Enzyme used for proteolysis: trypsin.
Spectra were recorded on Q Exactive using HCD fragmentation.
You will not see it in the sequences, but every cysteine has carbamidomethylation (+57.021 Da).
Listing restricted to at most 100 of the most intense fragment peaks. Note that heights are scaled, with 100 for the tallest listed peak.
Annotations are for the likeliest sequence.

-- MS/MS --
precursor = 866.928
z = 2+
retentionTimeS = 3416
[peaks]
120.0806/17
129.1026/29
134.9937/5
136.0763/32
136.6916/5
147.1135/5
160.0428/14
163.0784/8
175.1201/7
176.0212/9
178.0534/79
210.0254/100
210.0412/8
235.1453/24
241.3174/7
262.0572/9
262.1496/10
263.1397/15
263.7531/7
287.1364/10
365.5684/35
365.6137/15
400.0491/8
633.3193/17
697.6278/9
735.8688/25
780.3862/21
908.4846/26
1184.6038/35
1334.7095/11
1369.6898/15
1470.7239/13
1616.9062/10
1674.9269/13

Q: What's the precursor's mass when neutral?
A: 1731.841 Da, i.e. (m/z − 1.00728) × 2.

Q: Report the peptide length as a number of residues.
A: Residue count: 14.

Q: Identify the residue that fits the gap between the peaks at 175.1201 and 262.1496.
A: The residue mass of serine (S) is 87.0320, which matches the gap of 87.0295.

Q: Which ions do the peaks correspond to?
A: 175.1201 y1+ +R; 262.1496 y2+ +S; 633.3193 y5+ +LEE; 780.3862 y6+ +F; 908.4846 y7+ +K; 1184.6038 y9+ +FE; 1369.6898 y11+ +NA; 1470.7239 y12+ +T; 735.8688 y12++; 263.1397 b2+ +YV; 235.1453 a2+; 287.1364 int(TNA); 120.0806 Imm-F; 136.0763 Imm-Y

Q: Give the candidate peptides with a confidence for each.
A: YVTNAFEKFLEESR [0.99]